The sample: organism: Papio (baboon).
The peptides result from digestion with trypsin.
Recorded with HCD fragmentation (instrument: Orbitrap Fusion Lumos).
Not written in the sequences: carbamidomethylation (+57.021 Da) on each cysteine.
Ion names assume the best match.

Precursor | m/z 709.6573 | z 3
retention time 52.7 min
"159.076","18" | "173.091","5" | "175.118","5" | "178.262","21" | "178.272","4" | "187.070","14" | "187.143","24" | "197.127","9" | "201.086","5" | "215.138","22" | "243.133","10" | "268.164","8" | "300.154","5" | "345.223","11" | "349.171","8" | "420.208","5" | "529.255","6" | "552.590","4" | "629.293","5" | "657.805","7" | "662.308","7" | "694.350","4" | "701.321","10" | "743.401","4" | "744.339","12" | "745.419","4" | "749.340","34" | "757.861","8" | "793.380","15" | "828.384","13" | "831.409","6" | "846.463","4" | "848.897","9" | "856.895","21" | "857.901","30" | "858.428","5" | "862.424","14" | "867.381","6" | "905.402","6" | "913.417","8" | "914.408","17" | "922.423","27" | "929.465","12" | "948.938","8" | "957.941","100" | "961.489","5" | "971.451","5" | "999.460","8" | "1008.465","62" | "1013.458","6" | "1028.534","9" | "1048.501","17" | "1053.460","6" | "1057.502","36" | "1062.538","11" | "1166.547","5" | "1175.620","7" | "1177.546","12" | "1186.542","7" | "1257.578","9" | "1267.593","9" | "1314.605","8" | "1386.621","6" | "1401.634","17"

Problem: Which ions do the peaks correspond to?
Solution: 1057.502 -> y9, 856.895 -> y16^2+, 159.076 -> a2, 914.408 -> y17^2+, 187.070 -> b2, 828.384 -> y15^2+, 744.339 -> y13^2+, 345.223 -> y3, 1257.578 -> y11, 1186.542 -> y10, 1386.621 -> y12, 831.409 -> y7, 905.402 -> y17-H2O^2+, 529.255 -> y9^2+, 300.154 -> b3, 175.118 -> y1, 629.293 -> y11^2+, 694.350 -> y6

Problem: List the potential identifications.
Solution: DALDGPATEAEPEHSFDGLR
Assignment confidence: high, 99%
Lower-ranked matches: n/a
Likely also present: ITAEEAISHEWISGNAASDK [z=3] - 215.138 -> b2, 349.171 -> y3, 420.208 -> y4, 662.308 -> y7, 749.340 -> y8, 862.424 -> y9, 1048.501 -> y10, 1177.546 -> y11, 1267.593 -> b11, 1314.605 -> y12, 1401.634 -> y13